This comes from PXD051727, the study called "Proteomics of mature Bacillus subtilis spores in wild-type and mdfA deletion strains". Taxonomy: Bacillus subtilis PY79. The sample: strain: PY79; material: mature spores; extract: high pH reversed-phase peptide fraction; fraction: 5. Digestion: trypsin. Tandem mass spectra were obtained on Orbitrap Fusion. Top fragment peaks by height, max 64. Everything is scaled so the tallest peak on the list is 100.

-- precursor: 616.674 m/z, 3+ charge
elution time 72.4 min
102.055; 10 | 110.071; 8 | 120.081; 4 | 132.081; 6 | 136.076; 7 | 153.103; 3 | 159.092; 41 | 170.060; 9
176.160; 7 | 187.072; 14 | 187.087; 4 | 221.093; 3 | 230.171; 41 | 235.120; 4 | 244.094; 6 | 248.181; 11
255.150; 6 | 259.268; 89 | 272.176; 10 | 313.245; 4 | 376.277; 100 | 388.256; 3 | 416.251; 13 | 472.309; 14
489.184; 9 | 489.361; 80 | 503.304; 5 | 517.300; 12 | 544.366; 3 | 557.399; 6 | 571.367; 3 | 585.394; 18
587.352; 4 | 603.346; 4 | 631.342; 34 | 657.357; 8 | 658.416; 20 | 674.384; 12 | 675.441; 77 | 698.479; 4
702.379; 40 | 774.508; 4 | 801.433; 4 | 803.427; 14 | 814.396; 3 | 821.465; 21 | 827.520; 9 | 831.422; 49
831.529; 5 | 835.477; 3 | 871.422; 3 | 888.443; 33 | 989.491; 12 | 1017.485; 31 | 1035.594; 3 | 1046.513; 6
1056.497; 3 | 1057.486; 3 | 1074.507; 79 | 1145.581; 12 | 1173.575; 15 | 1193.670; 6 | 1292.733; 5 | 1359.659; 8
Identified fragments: y1 +K[+229.1629] 376.277; y2 +I 489.361; y3 +W 675.441; y4 +V 774.508; y5 +G 831.529; b1 +[+229.1629]-W 416.251; b2 +T 517.300; b3 +N 631.342; b4 +A 702.379; b5 +E 831.422; b6 +G 888.443; b7 +E 1017.485; b8 +G 1074.507; b9 +V 1173.575; b10 +W 1359.659; y3-NH3 658.416; y10-H2O^2+ 657.357; b5-NH3 814.396; b6-NH3 871.422; b8-H2O 1056.497; b8-NH3 1057.486; a1 388.256; a3 603.346; a4 674.384; a5 803.427; a7 989.491; a8 1046.513; a9 1145.581; internal EG 187.072; internal GEG 244.094; immonium E 102.055; immonium W 159.092; intact tag 230.171
Interpretation: [+229.1629]-WTNAEGEGVWIK[+229.1629] - 99%
Modifications: a TMT 6/10/11-plex tag on the N-terminus and a TMT 6/10/11-plex tag on K12
Molecular formula: C80[13C]8H132N18[15N]2O23
Share of listed intensity explained: 73%
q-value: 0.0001
Protein match: Vegetative catalase (katA, P26901)
Position in protein: 201-212
Organism: Bacillus subtilis
Observed mass: 1847.000 Da
Order not shown by the fragments: none